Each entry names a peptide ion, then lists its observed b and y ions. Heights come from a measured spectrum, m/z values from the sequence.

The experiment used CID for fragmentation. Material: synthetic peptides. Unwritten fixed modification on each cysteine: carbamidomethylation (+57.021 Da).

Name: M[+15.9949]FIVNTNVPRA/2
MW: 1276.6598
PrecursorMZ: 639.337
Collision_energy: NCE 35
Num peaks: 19
246.156 2 y2+
295.111 21 b2+
343.209 100 y3+
386.209 1 y7++
408.195 74 b3+
442.277 17 y4+
492.285 2 y9++
507.264 21 b4+
556.320 14 y5+
594.813 21 b10++
621.307 33 b5+
657.368 17 y6+
722.354 6 b6+
771.411 48 y7+
836.397 4 b7+
870.479 80 y8+
935.466 49 b8+
983.563 25 y9+
1032.518 1 b9+

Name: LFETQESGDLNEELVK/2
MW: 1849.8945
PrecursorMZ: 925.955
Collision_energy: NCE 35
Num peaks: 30
261.160 1 b2+
359.265 8 y3+
390.202 5 b3+
488.308 10 y4+
491.250 5 b4+
508.767 1 y9++
617.350 12 y5+
619.309 13 b5+
680.833 2 y12++
731.393 44 y6+
748.351 23 b6+
795.878 13 y14++
835.383 14 b7+
844.477 22 y7+
869.413 6 y15++
892.405 5 b8+
959.504 18 y8+
1007.432 12 b9+
1016.526 63 y9+
1103.558 100 y10+
1120.516 13 b10+
1232.600 64 y11+
1234.559 7 b11+
1360.659 19 y12+
1363.601 9 b12+
1461.707 30 y13+
1492.644 10 b13+
1590.749 6 y14+
1605.728 11 b14+
1704.796 17 b15+

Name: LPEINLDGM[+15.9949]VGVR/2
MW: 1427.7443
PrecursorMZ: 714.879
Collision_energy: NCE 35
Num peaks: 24
211.144 4 b2+
274.187 2 y2+
331.209 12 y3+
340.187 35 b3+
430.277 10 y4+
431.726 4 y8++
453.271 12 b4+
545.290 2 y10++
567.314 20 b5+
577.313 5 y5+
609.811 5 y11++
634.334 48 y6+
658.337 100 y12++
680.398 16 b6+
749.361 60 y7+
795.425 26 b7+
862.445 31 y8+
976.488 79 y9+
999.482 4 b9+
1089.572 30 y10+
1098.550 6 b10+
1155.571 2 b11+
1218.615 17 y11+
1254.640 6 b12+

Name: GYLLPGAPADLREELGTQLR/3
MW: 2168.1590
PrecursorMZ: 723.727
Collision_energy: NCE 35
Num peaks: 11
221.092 2 b2+
334.176 16 b3+
447.260 12 b4+
607.846 1 y10++
612.840 5 b12++
672.372 1 b7+
749.405 2 y13++
813.434 2 y15++
861.960 100 y16++
918.502 6 y17++
975.044 2 y18++

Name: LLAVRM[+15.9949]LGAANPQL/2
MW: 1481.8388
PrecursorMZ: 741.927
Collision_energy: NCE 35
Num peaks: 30
227.175 6 b2+
260.160 4 y2+
298.213 3 b3+
357.213 57 y3+
397.281 4 b4+
407.254 2 b7++
435.765 2 b8++
471.256 26 y4+
542.293 9 y5+
553.382 13 b5+
563.824 13 b11++
593.324 15 y11++
612.350 15 b12++
613.330 22 y6+
628.843 20 y12++
670.352 29 y7+
676.379 100 b13++
685.385 36 y13++
700.417 14 b6+
783.436 5 y8+
813.502 15 b7+
870.523 13 b8+
930.471 2 y9+
941.560 20 b9+
1012.597 55 b10+
1086.572 8 y10+
1126.640 99 b11+
1185.641 3 y11+
1223.693 2 b12+
1256.678 18 y12+

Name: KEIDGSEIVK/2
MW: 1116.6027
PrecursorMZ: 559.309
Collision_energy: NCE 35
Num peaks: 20
246.181 7 y2+
258.145 12 b2+
315.658 2 b6++
359.265 12 y3+
371.229 25 b3+
374.198 2 y7++
380.180 2 b7++
436.722 2 b8++
486.256 80 b4+
488.308 3 y4+
495.261 3 y9++
543.277 6 b5+
575.340 4 y5+
632.361 100 y6+
747.388 97 y7+
759.352 15 b7+
860.472 82 y8+
872.436 19 b8+
971.504 44 b9+
989.515 76 y9+